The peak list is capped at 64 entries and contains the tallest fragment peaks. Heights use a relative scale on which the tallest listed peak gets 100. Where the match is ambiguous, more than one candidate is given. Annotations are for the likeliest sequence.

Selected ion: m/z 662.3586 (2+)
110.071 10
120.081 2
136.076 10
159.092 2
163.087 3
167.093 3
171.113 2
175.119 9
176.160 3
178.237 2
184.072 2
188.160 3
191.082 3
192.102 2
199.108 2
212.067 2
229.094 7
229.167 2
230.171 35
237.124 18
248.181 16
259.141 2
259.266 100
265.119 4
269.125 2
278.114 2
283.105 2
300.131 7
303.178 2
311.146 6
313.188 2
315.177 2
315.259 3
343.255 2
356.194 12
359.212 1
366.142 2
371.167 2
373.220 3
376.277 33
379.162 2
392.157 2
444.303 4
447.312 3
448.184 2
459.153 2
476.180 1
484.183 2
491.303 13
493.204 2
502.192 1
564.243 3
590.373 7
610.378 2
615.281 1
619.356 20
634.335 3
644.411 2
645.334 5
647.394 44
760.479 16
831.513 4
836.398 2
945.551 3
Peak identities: [(376.277, "y1 +K[TMT6plex]"), (491.303, "y2 +D"), (590.373, "y3 +V"), (647.394, "y4 +G"), (760.479, "y5 +I"), (831.513, "y6 +A"), (945.551, "y7 +N"), (265.119, "b2 +TY"), (379.162, "b3 +N"), (493.204, "b4 +N"), (564.243, "b5 +A"), (476.180, "b4-NH3"), (237.124, "a2"), (300.131, "internal NNA"), (356.194, "internal NAIG"), (392.157, "internal YNN"), (136.076, "imm. Y"), (230.171, "tag ion")]
Possible peptides:
#1 TYNNAIGVDK[TMT6plex] - 0.99
Molecular formula: C55[13C]4H95N14[15N]O19 | Precursor mass error: -0.5 ppm | Cleavages seen: 8 of 9 | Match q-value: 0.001 | Neutral mass: 1322.703 Da | Stretches of unproven order: T1-Y2

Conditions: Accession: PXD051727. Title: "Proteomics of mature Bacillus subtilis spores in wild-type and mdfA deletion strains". The specimen is from Bacillus subtilis PY79. Experimental condition: strain: PY79; material: mature spores; extract: high pH reversed-phase peptide fraction; fraction: 2. The digest was prepared with trypsin. Mass spectrometer: Orbitrap Fusion.